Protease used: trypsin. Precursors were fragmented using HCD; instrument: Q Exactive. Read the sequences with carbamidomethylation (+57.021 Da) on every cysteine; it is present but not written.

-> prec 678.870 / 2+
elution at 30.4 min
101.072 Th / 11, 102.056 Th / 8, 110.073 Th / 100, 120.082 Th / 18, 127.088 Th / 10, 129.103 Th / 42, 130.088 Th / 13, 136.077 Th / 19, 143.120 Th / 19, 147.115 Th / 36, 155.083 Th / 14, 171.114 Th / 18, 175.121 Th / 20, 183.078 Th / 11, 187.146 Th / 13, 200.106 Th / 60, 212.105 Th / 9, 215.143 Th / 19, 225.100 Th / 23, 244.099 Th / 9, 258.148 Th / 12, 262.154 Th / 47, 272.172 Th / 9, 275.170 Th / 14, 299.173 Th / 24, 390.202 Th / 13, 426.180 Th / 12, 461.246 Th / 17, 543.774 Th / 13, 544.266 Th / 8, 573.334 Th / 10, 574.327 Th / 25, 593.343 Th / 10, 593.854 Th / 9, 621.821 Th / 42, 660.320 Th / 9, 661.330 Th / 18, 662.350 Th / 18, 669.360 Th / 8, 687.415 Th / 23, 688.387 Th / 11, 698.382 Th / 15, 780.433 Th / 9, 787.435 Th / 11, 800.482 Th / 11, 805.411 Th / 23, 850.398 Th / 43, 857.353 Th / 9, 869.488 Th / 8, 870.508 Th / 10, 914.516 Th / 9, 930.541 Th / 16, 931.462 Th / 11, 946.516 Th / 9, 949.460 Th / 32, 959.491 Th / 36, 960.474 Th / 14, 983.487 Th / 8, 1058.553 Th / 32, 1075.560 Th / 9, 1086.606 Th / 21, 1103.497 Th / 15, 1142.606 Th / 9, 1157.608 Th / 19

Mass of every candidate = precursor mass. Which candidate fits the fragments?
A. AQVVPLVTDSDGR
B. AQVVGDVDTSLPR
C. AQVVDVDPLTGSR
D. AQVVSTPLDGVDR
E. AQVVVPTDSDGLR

B (AQVVGDVDTSLPR). Tally of matched b and y ions: 6 for A, 10 for B, 7 for C, 6 for D and 6 for E.

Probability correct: 99%
Assignments: Imm-Q at 101.072, y1 at 175.121, b2-NH3 at 183.078, b2 at 200.106, y2 at 272.172, b3 at 299.173, y5 at 573.334, b7 at 669.360, y7 at 787.435, y9 at 959.491, y10 at 1058.553, y11 at 1157.608